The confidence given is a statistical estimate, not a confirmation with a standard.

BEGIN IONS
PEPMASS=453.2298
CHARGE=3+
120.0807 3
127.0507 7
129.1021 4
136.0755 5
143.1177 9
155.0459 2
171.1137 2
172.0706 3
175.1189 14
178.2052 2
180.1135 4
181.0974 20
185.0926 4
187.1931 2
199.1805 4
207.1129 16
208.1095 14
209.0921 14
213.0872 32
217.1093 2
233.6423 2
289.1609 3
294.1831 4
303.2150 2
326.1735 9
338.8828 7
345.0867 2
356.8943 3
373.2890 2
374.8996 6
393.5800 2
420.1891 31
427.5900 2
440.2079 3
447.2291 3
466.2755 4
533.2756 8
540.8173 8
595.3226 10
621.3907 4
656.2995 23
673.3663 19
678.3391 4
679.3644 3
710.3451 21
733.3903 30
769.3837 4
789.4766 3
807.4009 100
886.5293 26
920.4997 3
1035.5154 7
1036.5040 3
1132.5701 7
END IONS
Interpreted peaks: [(136.0755, "immonium Y"), (175.1189, "y1+"), (185.0926, "internal PD-CO"), (208.1095, "b2-H2O+"), (209.0921, "b2-NH3+"), (213.0872, "internal PD"), (233.6423, "y3++"), (289.1609, "y4-H2O++"), (303.2150, "y2+"), (326.1735, "internal PDL"), (420.1891, "b4-H2O+"), (447.2291, "precursor-H2O+++"), (466.2755, "y3+"), (533.2756, "b5-H2O+"), (595.3226, "y4+"), (710.3451, "y5+"), (807.4009, "y6+"), (920.4997, "y7+"), (1035.5154, "y8+"), (1132.5701, "y9+")]
Putative peptide: QPPDLPDEYKR
Confidence: near certain, 99%
Runners-up: none close
Molecular formula: C60H92N16O20
Calculated monoisotopic mass: 1356.6674 Da
Backbone bonds with an ion: 9 of 10
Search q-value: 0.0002
Protein match: Transcription initiation factor TFIID subunit 6 (LOC113492730, A0A7E5VCY3)
Protein positions: 445-455
Organism: Trichoplusia ni

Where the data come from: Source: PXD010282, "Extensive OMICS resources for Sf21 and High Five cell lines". Species in the dataset: Spodoptera frugiperda and Trichoplusia ni. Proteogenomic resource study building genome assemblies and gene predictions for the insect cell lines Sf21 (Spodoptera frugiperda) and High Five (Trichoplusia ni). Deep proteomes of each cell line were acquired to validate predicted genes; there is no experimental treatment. Sample conditions: strain: High Five; material: cells; extract: tryptic peptides, high pH reversed-phase prefractionated; method: MaxQuant Andromeda peak list, HCD FTMS. The peptides come from proteins digested with trypsin. Processing: isotope clusters collapsed and converted to charge 1; other peaks left as measured.